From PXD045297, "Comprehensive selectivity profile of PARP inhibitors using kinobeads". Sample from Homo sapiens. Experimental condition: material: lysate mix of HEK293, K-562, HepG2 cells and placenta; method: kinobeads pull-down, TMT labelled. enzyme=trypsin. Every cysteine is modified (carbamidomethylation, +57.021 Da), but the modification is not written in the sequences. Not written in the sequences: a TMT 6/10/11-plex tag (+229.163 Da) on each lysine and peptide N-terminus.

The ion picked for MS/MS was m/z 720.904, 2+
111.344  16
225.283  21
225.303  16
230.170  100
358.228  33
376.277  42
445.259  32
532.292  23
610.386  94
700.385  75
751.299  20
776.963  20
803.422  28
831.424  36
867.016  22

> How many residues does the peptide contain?
Peptide length = 9 residues.

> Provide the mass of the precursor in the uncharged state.
1439.793 Da, calculated as (m/z − 1.00728) × 2.

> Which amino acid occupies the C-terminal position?
That is lysine (K).

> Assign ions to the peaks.
m/z 376.277: y1 +K
m/z 610.386: y3 +PH
m/z 358.228: b1 +Q
m/z 445.259: b2 +S
m/z 532.292: b3 +S
m/z 700.385: b5 +PA
m/z 831.424: b6 +M
m/z 803.422: a6
m/z 230.170: intact tag

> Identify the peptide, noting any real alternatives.
QSSPAMPHK (firm, 99%)